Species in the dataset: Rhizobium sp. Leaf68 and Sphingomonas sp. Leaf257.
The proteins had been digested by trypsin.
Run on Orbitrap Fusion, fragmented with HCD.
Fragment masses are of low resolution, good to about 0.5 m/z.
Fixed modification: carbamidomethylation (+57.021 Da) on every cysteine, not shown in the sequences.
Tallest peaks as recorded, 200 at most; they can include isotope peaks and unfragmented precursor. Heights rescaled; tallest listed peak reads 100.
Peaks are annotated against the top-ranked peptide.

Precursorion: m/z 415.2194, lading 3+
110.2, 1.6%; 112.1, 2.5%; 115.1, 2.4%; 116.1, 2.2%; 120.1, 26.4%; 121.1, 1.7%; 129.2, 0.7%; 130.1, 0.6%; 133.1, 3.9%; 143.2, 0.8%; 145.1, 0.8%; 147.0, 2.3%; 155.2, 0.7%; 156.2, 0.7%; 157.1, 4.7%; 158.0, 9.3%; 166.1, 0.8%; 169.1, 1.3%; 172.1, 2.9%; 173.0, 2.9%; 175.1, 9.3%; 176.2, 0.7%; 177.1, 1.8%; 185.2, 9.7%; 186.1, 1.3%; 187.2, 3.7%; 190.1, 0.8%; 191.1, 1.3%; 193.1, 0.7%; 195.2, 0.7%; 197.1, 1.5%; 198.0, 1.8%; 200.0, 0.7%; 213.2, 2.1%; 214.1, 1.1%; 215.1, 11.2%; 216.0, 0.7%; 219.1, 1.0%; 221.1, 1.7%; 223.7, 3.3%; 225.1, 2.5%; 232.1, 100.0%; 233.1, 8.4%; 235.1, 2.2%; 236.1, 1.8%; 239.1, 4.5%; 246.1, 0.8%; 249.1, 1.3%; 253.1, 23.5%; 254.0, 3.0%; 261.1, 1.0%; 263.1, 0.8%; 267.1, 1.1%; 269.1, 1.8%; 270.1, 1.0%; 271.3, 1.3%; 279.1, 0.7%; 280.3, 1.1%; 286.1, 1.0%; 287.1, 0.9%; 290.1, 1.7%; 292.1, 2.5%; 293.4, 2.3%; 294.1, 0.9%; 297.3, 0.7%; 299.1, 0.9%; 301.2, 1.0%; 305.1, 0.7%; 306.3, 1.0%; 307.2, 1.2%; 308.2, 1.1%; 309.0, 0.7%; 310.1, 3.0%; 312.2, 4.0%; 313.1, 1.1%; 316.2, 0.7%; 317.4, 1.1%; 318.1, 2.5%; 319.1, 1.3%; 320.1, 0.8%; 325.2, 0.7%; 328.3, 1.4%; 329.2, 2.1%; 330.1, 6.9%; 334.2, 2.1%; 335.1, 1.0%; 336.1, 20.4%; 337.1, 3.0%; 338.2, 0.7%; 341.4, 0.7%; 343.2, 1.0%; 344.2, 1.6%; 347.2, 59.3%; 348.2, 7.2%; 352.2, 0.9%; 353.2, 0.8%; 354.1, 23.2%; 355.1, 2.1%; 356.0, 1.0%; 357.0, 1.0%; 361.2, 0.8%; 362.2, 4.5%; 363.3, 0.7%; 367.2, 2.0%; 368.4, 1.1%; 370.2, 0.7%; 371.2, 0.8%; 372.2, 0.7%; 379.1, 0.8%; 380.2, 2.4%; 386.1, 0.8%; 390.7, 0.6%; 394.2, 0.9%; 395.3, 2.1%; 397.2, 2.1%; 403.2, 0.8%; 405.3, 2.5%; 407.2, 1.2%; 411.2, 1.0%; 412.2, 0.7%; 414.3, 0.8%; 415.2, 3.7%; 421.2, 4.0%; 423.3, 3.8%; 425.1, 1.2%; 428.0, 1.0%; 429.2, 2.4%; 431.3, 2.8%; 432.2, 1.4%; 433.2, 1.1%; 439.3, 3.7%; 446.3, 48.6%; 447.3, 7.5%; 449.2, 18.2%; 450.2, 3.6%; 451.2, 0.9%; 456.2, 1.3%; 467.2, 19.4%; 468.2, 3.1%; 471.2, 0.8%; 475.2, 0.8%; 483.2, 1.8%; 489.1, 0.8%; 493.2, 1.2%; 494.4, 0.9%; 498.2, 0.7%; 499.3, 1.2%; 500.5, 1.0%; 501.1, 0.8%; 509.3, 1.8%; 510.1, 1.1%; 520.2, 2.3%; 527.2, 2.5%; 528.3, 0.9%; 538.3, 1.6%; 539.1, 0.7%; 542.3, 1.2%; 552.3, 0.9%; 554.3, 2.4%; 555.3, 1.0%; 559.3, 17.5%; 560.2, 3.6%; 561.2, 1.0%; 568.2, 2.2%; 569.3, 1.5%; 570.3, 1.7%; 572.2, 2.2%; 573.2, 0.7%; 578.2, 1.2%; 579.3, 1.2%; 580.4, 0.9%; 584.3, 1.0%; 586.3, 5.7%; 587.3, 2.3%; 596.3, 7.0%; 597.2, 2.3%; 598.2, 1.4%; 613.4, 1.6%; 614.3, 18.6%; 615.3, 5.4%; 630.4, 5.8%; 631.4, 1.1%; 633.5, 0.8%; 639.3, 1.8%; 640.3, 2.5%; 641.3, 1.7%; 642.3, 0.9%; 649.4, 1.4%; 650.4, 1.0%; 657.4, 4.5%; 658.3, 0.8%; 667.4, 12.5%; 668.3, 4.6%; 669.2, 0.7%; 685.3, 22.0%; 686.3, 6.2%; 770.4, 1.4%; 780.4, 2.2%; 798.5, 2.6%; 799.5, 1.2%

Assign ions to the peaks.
[(120.1, "imm(F)"), (157.1, "y1-H2O"), (158.0, "y1-NH3"), (175.1, "y1"), (215.1, "y2-NH3"), (225.1, "a2"), (232.1, "y2"), (253.1, "b2"), (329.2, "y3-H2O"), (336.1, "b3-H2O"), (347.2, "y3"), (354.1, "b3"), (355.1, "b3 13C"), (446.3, "y4"), (447.3, "y4 13C"), (449.2, "b8^2 or b4-H2O"), (467.2, "b4"), (468.2, "b4 13C"), (559.3, "y5"), (560.2, "y5 13C"), (614.3, "b5"), (615.3, "b5 13C"), (630.4, "y6"), (631.4, "y6 13C"), (667.4, "b6-H2O"), (668.3, "b6-H2O 13C"), (685.3, "b6"), (686.3, "b6 13C"), (798.5, "b7"), (799.5, "b7 13C")]

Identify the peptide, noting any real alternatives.
DHTLFALVDGR (confident, 99%)